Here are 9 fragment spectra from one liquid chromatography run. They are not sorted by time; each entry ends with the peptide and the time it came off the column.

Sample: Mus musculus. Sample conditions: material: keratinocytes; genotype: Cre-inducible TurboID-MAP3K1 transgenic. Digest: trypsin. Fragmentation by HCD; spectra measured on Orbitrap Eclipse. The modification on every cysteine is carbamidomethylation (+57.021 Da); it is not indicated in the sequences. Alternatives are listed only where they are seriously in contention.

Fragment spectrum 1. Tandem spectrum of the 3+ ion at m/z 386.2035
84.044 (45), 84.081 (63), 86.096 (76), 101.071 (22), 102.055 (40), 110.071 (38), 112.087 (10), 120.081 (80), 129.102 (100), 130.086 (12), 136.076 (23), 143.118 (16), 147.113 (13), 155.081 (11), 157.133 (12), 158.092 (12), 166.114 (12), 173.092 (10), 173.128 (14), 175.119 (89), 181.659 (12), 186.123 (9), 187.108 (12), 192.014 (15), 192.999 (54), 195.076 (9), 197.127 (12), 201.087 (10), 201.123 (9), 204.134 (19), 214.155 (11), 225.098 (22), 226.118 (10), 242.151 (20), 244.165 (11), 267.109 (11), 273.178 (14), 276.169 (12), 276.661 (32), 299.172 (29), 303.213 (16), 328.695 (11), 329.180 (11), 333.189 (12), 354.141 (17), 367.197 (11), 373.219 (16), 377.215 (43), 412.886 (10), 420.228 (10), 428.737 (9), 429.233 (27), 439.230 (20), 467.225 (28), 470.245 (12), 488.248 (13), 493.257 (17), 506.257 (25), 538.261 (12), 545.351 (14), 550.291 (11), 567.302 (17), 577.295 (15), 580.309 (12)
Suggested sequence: LSHELAETTR
Certainty: very high, 99%
Assigned peaks:
imm. E-H2O: 84.044
imm. L/I: 86.096
imm. E: 102.055
imm. H: 110.071
imm. R-NH3: 112.087
y1-NH3: 158.092
a2: 173.128
y1: 175.119
b2: 201.123
y2: 276.169
internal-SHE: 354.141
y3: 377.215
a4: 439.230
b4: 467.225
y4-H2O: 488.248
y4: 506.257
y5: 577.295
b5: 580.309
RT: 20.7 min

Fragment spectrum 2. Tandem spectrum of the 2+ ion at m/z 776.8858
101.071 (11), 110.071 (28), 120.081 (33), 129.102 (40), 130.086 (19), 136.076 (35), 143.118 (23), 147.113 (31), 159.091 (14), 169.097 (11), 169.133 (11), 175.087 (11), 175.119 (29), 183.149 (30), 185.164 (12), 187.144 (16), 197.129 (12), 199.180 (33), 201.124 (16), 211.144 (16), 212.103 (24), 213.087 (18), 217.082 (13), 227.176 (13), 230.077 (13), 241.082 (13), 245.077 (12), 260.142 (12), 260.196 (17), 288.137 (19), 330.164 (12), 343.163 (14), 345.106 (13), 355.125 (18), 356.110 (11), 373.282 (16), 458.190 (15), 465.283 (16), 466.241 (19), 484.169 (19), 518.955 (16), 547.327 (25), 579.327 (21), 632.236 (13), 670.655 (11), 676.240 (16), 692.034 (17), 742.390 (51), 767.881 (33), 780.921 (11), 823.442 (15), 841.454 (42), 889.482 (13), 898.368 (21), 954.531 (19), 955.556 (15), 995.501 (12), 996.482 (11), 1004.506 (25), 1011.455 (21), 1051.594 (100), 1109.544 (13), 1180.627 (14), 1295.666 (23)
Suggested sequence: QEDEPIVYLGSFR
Certainty: very high, 99%
Assigned peaks:
a1: 101.071
imm. F: 120.081
imm. Y: 136.076
y1: 175.119
b2-NH3: 241.082
b3-H2O: 355.125
b3-NH3: 356.110
y4: 466.241
b4-H2O: 484.169
y5: 579.327
y6: 742.390
p-H2O²⁺: 767.881
y7-H2O: 823.442
y7: 841.454
y8: 954.531
y9: 1051.594
y10: 1180.627
y11: 1295.666
RT: 49.7 min

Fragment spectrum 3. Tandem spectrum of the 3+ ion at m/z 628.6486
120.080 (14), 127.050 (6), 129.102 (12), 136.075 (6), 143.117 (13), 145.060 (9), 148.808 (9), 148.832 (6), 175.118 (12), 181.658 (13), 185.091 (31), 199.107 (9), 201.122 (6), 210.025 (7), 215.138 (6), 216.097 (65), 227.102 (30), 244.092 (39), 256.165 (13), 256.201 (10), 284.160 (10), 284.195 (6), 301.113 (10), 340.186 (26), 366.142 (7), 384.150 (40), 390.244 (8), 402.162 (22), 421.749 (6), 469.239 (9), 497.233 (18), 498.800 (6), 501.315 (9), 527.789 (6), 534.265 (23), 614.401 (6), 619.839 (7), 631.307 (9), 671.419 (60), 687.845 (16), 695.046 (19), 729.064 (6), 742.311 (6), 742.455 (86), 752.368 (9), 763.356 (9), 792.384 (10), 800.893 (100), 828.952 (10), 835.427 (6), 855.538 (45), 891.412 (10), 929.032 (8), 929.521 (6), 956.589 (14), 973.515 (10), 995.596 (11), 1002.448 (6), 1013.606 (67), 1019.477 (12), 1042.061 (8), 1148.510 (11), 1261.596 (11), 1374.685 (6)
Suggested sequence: (ac)-AAVPELLEQQEEDRSK
Certainty: very high, 99%
Assigned peaks:
y1-H2O: 129.102
b2: 185.091
a3: 256.165
b3: 284.160
internal-PEL: 340.186
y3: 390.244
y13³⁺: 534.265
y10²⁺: 631.307
y11²⁺: 687.845
y12²⁺: 752.368
y6: 763.356
y13-NH3²⁺: 792.384
y13²⁺: 800.893
y7: 891.412
y8-NH3: 1002.448
y8: 1019.477
y9: 1148.510
y10: 1261.596
y11: 1374.685
RT: 45.6 min

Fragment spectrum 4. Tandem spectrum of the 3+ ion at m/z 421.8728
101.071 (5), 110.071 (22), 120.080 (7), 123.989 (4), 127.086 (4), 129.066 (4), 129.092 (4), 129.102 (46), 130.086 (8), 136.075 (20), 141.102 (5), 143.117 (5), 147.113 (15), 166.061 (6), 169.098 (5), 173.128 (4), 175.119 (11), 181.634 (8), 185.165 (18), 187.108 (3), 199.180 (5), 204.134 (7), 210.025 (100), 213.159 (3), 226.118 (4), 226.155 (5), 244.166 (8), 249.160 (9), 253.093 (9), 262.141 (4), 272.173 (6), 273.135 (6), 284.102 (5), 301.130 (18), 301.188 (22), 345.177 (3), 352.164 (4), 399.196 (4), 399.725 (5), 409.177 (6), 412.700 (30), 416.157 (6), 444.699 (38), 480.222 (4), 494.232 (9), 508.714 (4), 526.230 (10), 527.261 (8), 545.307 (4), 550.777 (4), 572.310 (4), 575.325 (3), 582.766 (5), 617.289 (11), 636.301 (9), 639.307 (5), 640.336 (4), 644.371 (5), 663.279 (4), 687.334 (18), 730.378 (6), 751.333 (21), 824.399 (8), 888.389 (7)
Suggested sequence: VLYHDVQM(ox)DK
Certainty: very high, 99%
Assigned peaks:
imm. Q: 101.071
imm. H: 110.071
y1-H2O: 129.102
y1-NH3: 130.086
imm. Y: 136.075
y1: 147.113
a2: 185.165
b2: 213.159
y2: 262.141
y3-CH4SO: 345.177
internal-HDV: 352.164
y3: 409.177
y7-CH4SO²⁺: 412.700
internal-YHD: 416.157
y7²⁺: 444.699
internal-HDVQ: 480.222
y8-CH4SO²⁺: 494.232
y8²⁺: 526.230
y9-CH4SO²⁺: 550.777
y9²⁺: 582.766
y5: 636.301
y6-CH4SO: 687.334
y6: 751.333
y7: 888.389
RT: 21.4 min

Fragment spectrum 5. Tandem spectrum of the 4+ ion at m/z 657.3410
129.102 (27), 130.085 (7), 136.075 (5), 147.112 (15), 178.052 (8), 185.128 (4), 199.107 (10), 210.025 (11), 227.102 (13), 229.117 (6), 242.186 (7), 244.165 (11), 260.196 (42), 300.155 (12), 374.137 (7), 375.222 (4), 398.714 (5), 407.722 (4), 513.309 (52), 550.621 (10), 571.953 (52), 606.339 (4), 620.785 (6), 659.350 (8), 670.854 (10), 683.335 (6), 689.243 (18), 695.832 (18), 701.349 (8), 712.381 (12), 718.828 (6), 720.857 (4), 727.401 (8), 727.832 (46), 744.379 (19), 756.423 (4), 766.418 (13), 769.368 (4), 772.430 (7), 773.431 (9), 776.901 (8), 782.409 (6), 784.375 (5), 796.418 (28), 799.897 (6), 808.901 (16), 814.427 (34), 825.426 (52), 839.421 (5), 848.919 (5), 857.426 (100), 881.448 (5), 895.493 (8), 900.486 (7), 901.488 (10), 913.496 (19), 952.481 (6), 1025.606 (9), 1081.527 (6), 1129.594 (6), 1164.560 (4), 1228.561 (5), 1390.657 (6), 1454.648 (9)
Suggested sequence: LKGEIDASVPEM(ox)EADLRGPQVDIK
Certainty: very high, 99%
Assigned peaks:
y1-H2O: 129.102
y1-NH3: 130.085
y1: 147.112
internal-PE-CO: 199.107
internal-PE: 227.102
internal-ID: 229.117
b2: 242.186
y2: 260.196
internal-GEI: 300.155
internal-PEM(ox): 374.137
y3: 375.222
b8-H2O²⁺: 398.714
b8²⁺: 407.722
y9²⁺: 513.309
y15³⁺: 571.953
y11²⁺: 606.339
y12²⁺: 670.854
internal-PEM(ox)EAD: 689.243
y13-CH4SO²⁺: 712.381
b7: 727.401
y13²⁺: 744.379
y7: 756.423
y14-CH4SO²⁺: 776.901
b8-H2O: 796.418
y14-H2O²⁺: 799.897
y14²⁺: 808.901
b8: 814.427
y15-CH4SO²⁺: 825.426
y15²⁺: 857.426
b9-H2O: 895.493
b9: 913.496
y9: 1025.606
y21²⁺: 1164.560
RT: 38.5 min

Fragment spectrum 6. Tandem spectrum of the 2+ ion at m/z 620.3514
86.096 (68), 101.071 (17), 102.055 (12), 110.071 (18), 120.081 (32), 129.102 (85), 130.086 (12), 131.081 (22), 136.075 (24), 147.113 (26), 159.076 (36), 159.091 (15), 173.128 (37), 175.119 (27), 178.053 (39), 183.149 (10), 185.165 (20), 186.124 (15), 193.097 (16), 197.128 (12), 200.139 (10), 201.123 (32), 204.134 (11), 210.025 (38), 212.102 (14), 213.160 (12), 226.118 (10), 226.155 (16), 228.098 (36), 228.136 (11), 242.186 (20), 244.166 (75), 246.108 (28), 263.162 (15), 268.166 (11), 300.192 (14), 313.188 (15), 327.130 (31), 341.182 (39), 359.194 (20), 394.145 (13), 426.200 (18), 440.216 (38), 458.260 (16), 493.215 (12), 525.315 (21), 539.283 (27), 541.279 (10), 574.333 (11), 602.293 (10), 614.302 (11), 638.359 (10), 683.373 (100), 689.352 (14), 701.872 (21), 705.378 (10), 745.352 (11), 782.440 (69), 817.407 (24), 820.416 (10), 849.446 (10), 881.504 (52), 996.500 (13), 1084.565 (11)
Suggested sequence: SASLVVPNDIPK
Certainty: very high, 99%
Assigned peaks:
imm. L/I: 86.096
y1-H2O: 129.102
y1-NH3: 130.086
a2: 131.081
y1: 147.113
b2: 159.076
y2-H2O: 226.155
b3-H2O: 228.098
y2: 244.166
b3: 246.108
internal-SLV: 300.192
internal-PND: 327.130
b4-H2O: 341.182
b4: 359.194
internal-VPND: 426.200
internal-PNDI: 440.216
b5: 458.260
y6: 683.373
y7: 782.440
y8: 881.504
RT: 37.4 min

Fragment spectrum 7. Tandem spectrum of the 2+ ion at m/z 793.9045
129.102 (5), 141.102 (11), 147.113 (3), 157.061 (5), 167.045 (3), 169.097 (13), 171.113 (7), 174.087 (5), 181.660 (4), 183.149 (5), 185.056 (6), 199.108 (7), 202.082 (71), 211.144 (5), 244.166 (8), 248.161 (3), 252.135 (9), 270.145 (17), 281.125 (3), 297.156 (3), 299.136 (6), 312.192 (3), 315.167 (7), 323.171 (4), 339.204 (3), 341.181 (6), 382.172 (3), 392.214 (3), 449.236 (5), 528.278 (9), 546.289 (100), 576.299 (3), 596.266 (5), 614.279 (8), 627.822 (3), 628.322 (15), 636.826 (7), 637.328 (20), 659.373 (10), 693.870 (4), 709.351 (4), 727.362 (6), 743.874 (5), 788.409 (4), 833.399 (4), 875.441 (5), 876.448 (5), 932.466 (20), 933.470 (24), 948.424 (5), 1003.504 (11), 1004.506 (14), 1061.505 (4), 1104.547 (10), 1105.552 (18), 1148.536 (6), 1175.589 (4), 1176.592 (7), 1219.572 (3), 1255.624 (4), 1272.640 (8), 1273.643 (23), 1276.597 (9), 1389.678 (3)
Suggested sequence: SNLPATAGSEIPGGSTK
Certainty: very high, 99%
Assigned peaks:
y1-H2O: 129.102
internal-PA-CO: 141.102
y1: 147.113
internal-PA: 169.097
a2: 174.087
internal-LP-CO: 183.149
b2-NH3: 185.056
b2: 202.082
internal-LP: 211.144
y2: 248.161
internal-PAT-H2O: 252.135
internal-PAT: 270.145
b3-H2O: 297.156
internal-PGGS: 299.136
b3: 315.167
internal-PATA: 341.181
y4: 392.214
y5: 449.236
y6-H2O: 528.278
y6: 546.289
y14-H2O²⁺: 627.822
y14²⁺: 636.826
b7-H2O: 637.328
y7: 659.373
y8: 788.409
y9: 875.441
y9+i: 876.448
y10: 932.466
y11: 1003.504
y11+i: 1004.506
y12: 1104.547
y13: 1175.589
y14-NH3: 1255.624
y14: 1272.640
RT: 29.9 min

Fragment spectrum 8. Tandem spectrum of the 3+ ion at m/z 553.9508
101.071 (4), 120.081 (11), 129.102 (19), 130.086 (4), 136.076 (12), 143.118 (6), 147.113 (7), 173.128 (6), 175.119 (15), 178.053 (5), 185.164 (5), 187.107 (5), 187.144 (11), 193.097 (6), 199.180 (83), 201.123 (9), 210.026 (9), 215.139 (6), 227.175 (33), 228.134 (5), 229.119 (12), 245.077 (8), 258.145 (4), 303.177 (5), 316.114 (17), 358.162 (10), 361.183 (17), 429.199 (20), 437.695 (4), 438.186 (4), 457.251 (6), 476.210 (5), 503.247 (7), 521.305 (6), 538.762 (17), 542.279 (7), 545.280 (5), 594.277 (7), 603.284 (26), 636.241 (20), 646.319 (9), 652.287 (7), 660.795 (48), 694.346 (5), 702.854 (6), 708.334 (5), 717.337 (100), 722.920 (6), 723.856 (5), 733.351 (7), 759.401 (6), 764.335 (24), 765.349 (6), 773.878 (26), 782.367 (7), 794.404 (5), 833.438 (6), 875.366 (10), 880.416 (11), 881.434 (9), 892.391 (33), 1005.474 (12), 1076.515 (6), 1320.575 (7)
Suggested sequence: LLIDEAIQKCDGER
Certainty: very high, 99%
Assigned peaks:
imm. Q: 101.071
y1: 175.119
a2: 199.180
internal-ID-CO: 201.123
b2: 227.175
internal-ID: 229.119
internal-DE: 245.077
internal-DEA: 316.114
internal-IDE: 358.162
y3: 361.183
internal-IDEA: 429.199
y7-H2O²⁺: 437.695
y7-NH3²⁺: 438.186
y4: 476.210
y8²⁺: 503.247
y9²⁺: 538.762
y10-H2O²⁺: 594.277
y10²⁺: 603.284
y5: 636.241
y11-NH3²⁺: 652.287
y11²⁺: 660.795
y12-H2O²⁺: 708.334
y12²⁺: 717.337
y6: 764.335
y13²⁺: 773.878
y7-NH3: 875.366
y7: 892.391
y8: 1005.474
y9: 1076.515
y11: 1320.575
RT: 36.6 min

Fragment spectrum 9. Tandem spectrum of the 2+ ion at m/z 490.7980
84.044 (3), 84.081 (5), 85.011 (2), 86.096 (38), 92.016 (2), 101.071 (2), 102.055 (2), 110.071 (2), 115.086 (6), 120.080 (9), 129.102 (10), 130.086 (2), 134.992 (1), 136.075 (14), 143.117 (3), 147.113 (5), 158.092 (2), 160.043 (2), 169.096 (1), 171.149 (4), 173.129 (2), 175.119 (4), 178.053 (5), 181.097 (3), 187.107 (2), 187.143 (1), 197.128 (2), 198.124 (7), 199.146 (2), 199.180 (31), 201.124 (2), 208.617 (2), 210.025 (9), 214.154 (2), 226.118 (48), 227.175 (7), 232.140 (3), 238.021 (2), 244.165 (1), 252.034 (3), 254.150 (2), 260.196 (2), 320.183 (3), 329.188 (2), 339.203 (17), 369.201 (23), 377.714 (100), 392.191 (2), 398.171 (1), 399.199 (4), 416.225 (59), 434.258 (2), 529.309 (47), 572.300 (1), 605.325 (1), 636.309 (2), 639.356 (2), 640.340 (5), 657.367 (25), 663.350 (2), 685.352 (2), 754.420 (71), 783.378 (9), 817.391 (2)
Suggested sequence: LLPQLPSGR
Certainty: very high, 99%
Assigned peaks:
imm. Q-NH3: 84.044
imm. L/I: 86.096
imm. Q: 101.071
y1-NH3: 158.092
y1: 175.119
internal-PQ-CO: 198.124
a2: 199.180
y4²⁺: 208.617
internal-PQ: 226.118
b2: 227.175
y2: 232.140
y6-H2O²⁺: 320.183
y6²⁺: 329.188
internal-LPQ: 339.203
y7-NH3²⁺: 369.201
y7²⁺: 377.714
y4-NH3: 399.199
y4: 416.225
y8²⁺: 434.258
y5: 529.309
y6-H2O: 639.356
y6-NH3: 640.340
y6: 657.367
y7: 754.420
RT: 35.3 min